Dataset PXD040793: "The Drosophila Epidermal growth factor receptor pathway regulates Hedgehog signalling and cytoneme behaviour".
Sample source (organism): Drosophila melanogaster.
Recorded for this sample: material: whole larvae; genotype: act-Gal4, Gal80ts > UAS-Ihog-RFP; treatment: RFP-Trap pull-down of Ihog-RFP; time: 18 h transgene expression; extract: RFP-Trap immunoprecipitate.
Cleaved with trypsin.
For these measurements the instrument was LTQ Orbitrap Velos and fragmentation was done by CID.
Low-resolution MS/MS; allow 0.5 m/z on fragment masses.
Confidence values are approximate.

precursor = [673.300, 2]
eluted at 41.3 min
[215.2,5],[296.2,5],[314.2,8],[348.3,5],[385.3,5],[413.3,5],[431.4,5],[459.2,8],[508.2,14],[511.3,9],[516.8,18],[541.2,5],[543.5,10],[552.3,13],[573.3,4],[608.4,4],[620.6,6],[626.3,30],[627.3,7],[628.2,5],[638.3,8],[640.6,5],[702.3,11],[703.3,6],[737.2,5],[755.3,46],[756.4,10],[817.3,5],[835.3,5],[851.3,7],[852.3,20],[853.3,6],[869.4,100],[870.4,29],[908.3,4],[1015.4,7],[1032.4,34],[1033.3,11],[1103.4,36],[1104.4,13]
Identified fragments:
| m/z | ion |
|---|---|
| 215.2 | a2 |
| 296.2 | b3-H2O |
| 314.2 | b3 |
| 348.3 | y3 |
| 459.2 | b4-H2O |
| 511.3 | y4 |
| 516.8 | y8++ |
| 543.5 | y9-H2O++ |
| 552.3 | y9++ |
| 573.3 | b5-H2O |
| 626.3 | y5 |
| 627.3 | y5 M+1 |
| 702.3 | b6-H2O |
| 737.2 | y6-H2O |
| 755.3 | y6 |
| 756.4 | y6 M+1 |
| 817.3 | b7-H2O |
| 835.3 | b7 |
| 851.3 | y7-H2O |
| 852.3 | y7-NH3 |
| 853.3 | y7-NH3 M+1 |
| 869.4 | y7 |
| 870.4 | y7 M+1 |
| 1015.4 | y8-NH3 |
| 1032.4 | y8 |
| 1033.3 | y8 M+1 |
| 1103.4 | y9 |
| 1104.4 | y9 M+1 |
Peptide call: ELAYNEDYNSK
Reliability: secure
Modifications: none
Monoisotopic mass: 1344.5834 Da
Explained intensity: 87%
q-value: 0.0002